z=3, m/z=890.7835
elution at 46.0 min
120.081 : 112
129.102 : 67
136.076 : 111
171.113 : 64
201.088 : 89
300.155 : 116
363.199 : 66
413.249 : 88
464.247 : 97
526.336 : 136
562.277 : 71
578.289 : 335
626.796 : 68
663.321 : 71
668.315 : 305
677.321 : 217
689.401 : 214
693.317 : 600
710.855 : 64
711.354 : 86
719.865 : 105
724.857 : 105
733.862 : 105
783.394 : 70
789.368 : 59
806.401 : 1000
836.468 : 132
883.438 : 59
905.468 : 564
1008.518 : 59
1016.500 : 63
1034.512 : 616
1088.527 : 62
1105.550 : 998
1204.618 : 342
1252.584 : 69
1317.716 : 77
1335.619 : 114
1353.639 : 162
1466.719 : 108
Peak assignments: y3 (363.199), y4 (464.247), y5 (578.289), y6 (693.317), y7 (806.401), y8 (905.468), y9 (1034.512), y10 (1105.550), y11 (1204.618), b2 (171.113), b4 (413.249), b5 (526.336), b6 (689.401), b7 (836.468), b9 (1008.518), b10++ (562.277), b11 (1252.584), b11++ (626.796), b12 (1353.639), b12++ (677.321), b13 (1466.719), b13++ (733.862), b14++ (783.394), b16++ (883.438), y7-NH3 (789.368), y9-H2O (1016.500), y10-NH3 (1088.527), b12-H2O (1335.619), b12-H2O++ (668.315), b13-H2O++ (724.857), internal-AE (201.088), internal-VAE (300.155), immonium F (120.081), immonium Y (136.076)
Peptide matches:
1) IGNKLYFGDDETLVAEVIDNTTSR (confidence 99%)
Elemental formula: C116H184N30O42 | Calculated monoisotopic mass: 2669.3184 Da | Error: +3.8 ppm | Intensity explained: 94% | Measured neutral mass: 2669.329 Da | Residues the ladder does not order: I1-G2, N3-K4, G8-D9, T22-R24

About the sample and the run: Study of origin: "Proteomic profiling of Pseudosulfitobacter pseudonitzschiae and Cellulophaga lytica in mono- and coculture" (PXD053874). Organisms in this study: Cellulophaga lytica and Pseudosulfitobacter pseudonitzschiae. Proteolytic enzyme: trypsin. Which instrument and fragmentation? Orbitrap Exploris 480 and HCD.